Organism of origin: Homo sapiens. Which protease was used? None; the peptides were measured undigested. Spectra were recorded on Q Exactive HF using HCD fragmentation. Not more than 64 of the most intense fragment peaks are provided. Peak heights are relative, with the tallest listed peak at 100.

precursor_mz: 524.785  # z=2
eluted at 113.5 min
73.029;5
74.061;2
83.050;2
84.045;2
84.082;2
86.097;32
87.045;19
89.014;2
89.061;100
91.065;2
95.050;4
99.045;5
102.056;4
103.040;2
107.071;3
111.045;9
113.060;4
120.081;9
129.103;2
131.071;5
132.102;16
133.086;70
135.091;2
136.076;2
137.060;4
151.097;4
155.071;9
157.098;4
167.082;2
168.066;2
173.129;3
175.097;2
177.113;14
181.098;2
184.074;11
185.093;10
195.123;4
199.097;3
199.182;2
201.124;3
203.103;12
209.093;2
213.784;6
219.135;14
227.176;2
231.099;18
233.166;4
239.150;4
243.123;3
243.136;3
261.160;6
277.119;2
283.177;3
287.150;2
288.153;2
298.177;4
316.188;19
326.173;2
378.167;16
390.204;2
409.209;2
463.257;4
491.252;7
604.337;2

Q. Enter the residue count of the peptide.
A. The peptide has 9 residues.

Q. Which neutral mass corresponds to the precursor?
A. It is 1047.555 Da, since (m/z − 1.00728) × 2 gives that value.

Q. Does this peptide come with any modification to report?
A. No, none.

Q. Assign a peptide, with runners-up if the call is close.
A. TEFLIEPSL
Assignment confidence: 0.99
Alternative assignments: nothing close

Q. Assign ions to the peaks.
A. Imm-L/I at 86.10, y3 at 316.19, b2 at 231.10, y1 at 132.10, b3 at 378.17, y2 at 219.14, a2 at 203.10, Imm-F at 120.08, b4 at 491.25, y3-18 at 298.18, Imm-E at 102.06, a4 at 463.26, y2-18 at 201.12, a1 at 74.06, Imm-E-18 at 84.05, int EFL at 390.20, b5 at 604.34